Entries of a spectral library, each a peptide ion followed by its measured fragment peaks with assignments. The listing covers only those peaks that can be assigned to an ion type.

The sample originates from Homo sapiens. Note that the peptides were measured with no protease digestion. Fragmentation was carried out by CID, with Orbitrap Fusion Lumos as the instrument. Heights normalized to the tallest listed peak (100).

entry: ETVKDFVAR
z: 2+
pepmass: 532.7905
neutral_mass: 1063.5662
# M/Z | RA (%) | label
175.12 | 8 | y1
246.16 | 10 | y2
345.22 | 8 | y3
368.21 | 15 | y6^2+
417.75 | 14 | y7^2+
468.27 | 20 | y8^2+
492.29 | 64 | y4
555.28 | 28 | b5-H2O
573.29 | 6 | b5
607.32 | 100 | y5
735.41 | 29 | y6
Probability correct: 0.99

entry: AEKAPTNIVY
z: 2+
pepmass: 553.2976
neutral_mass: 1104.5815
# M/Z | RA (%) | label
182.08 | 15 | y1
201.09 | 4 | b2
281.15 | 19 | y2
329.18 | 7 | b3
400.22 | 14 | b4
413.23 | 36 | b8^2+
444.74 | 3 | y8-NH3^2+
453.76 | 9 | b9-H2O^2+
454.25 | 10 | b9-NH3^2+
462.76 | 100 | b9^2+
525.30 | 4 | int(PTNIV)
706.38 | 13 | y6
712.36 | 8 | b7
777.41 | 11 | y7
825.45 | 58 | b8
888.48 | 9 | y8-NH3
905.51 | 9 | y8
924.52 | 44 | b9
Probability correct: 0.99

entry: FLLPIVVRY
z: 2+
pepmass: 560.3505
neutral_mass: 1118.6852
# M/Z | RA (%) | label
182.08 | 2 | y1
233.16 | 21 | a2
261.16 | 33 | b2
338.18 | 5 | y2
373.73 | 9 | y6^2+
374.24 | 27 | b3
430.27 | 23 | y7^2+
437.25 | 5 | y3
469.81 | 6 | b8^2+
536.32 | 4 | y4
584.38 | 2 | b5
649.40 | 2 | y5
683.45 | 3 | b6
746.46 | 100 | y6
782.52 | 3 | b7
859.54 | 22 | y7
938.62 | 2 | b8
Probability correct: 0.99